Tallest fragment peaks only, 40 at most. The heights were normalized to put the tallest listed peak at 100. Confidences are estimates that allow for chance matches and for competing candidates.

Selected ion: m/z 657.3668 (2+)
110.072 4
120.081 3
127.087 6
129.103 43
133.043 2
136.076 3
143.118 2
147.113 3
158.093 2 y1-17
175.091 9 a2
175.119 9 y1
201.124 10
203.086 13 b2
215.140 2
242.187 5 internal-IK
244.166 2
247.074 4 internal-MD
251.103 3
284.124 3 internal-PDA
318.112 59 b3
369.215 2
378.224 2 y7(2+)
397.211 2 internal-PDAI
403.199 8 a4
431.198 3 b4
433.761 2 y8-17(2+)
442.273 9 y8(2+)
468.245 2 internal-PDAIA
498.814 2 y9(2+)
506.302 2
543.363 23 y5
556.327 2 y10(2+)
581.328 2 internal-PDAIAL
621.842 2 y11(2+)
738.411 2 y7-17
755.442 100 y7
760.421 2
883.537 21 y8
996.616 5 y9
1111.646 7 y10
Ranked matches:
1) AMDIKPDAIALR | firm
Modified residues: none
Elemental formula: C57H100N16O17S
Monoisotopic mass: 1312.7173 Da
Precursor mass error: +1.3 ppm
Bonds covered: 7 of 11
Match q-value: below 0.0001
From protein: Rieske domain-containing protein (DPMN_006726, A0A9D4RV85)
Location: 202-213
Residues whose order the peaks leave open: P6-D7, A8-L11

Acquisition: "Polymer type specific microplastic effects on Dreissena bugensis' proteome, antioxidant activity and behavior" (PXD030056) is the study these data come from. The sample was taken from Dreissena rostriformis bugensis. Sample conditions: material: digestive gland. The peptides come from proteins digested with trypsin. Mass spectrometer used: Q Exactive HF-X.